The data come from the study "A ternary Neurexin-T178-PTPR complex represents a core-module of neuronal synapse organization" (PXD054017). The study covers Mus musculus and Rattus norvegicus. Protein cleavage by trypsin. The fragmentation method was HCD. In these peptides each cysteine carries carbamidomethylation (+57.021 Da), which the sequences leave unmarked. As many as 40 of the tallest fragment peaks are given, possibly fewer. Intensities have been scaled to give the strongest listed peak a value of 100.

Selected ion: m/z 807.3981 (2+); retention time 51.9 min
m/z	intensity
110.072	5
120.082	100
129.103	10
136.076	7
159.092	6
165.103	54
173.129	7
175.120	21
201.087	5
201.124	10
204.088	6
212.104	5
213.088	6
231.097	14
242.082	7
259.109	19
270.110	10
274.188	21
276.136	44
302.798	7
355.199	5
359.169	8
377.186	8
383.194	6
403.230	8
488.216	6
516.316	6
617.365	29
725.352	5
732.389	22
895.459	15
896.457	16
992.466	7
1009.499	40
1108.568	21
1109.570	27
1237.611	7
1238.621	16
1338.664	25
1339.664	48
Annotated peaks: 120.082: imm. F | 276.136: b2 | 1009.499: y8 | 617.365: y5 | 1109.570: y9 M+1 | 1338.664: y11 | 732.389: y6 | 175.120: y1 | 274.188: y2 | 1108.568: y9 | 259.109: b2-17 | 896.457: y7 M+1 | 895.459: y7 | 231.097: int(TE) | 377.186: b3 | 359.169: b3-18 | 403.230: y3 | 1237.611: y10 | 992.466: y8-17 | 136.076: imm. Y | 213.088: int(TE-18) | 488.216: b4-18 | 516.316: y4 | 725.352: y12-17^2+
Proposed sequence: FQTEVNYDTLEVR (0.99)
Monoisotopic mass: 1612.7733 Da | Mass error: +5.2 ppm | Bonds covered: 11 of 12